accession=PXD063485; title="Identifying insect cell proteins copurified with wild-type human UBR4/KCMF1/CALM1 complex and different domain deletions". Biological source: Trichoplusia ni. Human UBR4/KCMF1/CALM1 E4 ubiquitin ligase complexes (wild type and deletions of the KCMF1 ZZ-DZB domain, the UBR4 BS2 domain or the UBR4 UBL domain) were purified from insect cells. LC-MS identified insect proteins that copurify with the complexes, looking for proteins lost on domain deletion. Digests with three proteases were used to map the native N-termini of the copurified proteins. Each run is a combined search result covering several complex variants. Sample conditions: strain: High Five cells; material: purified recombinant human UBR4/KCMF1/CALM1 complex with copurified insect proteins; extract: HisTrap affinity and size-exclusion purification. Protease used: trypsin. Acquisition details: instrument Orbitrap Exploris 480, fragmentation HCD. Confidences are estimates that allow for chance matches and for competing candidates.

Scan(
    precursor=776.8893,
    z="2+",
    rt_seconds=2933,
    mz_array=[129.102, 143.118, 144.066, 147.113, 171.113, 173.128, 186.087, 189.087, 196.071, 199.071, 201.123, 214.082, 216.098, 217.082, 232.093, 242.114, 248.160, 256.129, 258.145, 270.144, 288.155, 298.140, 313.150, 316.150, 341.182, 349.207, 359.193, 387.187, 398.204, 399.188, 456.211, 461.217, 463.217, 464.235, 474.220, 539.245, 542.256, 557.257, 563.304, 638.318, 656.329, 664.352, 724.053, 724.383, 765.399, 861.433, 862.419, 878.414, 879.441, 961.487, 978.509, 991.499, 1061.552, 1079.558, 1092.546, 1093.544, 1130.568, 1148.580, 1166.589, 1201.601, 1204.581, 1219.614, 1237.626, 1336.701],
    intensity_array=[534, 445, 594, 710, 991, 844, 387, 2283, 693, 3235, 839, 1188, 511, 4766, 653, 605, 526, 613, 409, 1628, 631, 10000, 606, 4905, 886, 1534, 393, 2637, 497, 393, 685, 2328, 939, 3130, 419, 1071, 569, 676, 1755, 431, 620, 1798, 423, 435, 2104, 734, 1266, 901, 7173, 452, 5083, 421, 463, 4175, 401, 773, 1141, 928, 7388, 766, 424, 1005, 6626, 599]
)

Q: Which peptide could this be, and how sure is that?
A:
- DTVASTVNTTVDTTK, 99%

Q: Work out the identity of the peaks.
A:
| m/z | ion |
|---|---|
| 298.140 | b3-H2O |
| 1166.589 | y11 |
| 879.441 | y8 |
| 1237.626 | y12 |
| 978.509 | y9 |
| 316.150 | b3 |
| 217.082 | b2 |
| 1079.558 | y10 |
| 199.071 | b2-H2O |
| 464.235 | y4 |
| 387.187 | b4 |
| 189.087 | a2 |
| 765.399 | y7 |
| 664.352 | y6 |
| 563.304 | y5 |
| 349.207 | y3 |
| 862.419 | y8-NH3 |
| 1219.614 | y12-H2O |
| 171.113 | internal VA |
| 1148.580 | y11-H2O |
| 173.128 | internal TV-CO |
| 201.123 | internal TV |
| 861.433 | y8-H2O |
| 147.113 | y1 |
| 456.211 | b5-H2O |
| 557.257 | b6-H2O |
| 288.155 | a3 |
| 656.329 | b7-H2O |
| 1336.701 | y13 |
| 129.102 | y1-H2O |
| 248.160 | y2 |
| 216.098 | internal NT |
| 1061.552 | y10-H2O |
| 961.487 | y9-NH3 |
| 143.118 | internal VA-CO |
| 474.220 | b5 |
| 258.145 | internal VAS |
| 359.193 | a4 |

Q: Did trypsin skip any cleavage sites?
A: No missed sites.